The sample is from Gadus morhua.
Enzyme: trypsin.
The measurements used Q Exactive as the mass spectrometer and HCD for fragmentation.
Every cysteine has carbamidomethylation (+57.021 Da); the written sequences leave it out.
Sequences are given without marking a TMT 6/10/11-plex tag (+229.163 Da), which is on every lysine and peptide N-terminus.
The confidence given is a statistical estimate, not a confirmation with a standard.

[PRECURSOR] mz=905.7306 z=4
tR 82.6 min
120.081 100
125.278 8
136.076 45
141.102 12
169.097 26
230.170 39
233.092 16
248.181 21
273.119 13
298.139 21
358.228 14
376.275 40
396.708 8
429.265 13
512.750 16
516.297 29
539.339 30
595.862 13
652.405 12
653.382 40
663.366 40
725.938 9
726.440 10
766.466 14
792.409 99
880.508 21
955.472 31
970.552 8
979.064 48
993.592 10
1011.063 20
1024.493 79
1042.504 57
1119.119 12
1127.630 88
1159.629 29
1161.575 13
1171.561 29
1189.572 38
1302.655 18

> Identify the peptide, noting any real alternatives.
QASFEYSFIPAEPM(ox)GGRPFGLVINLNYK [99%]

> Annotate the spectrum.
imm. F 120.081 | b5 792.409 | y19-CH4SO(2+) 1127.630 | b7-H2O 1024.493 | b7 1042.504 | y16-CH4SO(2+) 979.064 | imm. Y 136.076 | y1 376.275 | y3 653.382 | b4 663.366 | whole tag 230.170 | b8 1189.572 | b6 955.472 | y2 539.339 | b3 516.297 | y19(2+) 1159.629 | b8-H2O 1171.561 | int PA 169.097 | y5 880.508 | int PAE 298.139 | y16(2+) 1011.063 | b9 1302.655 | y4 766.466 | b1 358.228 | a8 1161.575 | b2 429.265 | int PA-CO 141.102 | y6 993.592

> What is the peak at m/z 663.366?
The ion at m/z 663.366 is b4, corresponding to the first 4 residues (QASF), charge 1+.

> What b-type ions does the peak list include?
b1, b2, b3, b4, b5, b6, b7, b8 and b9.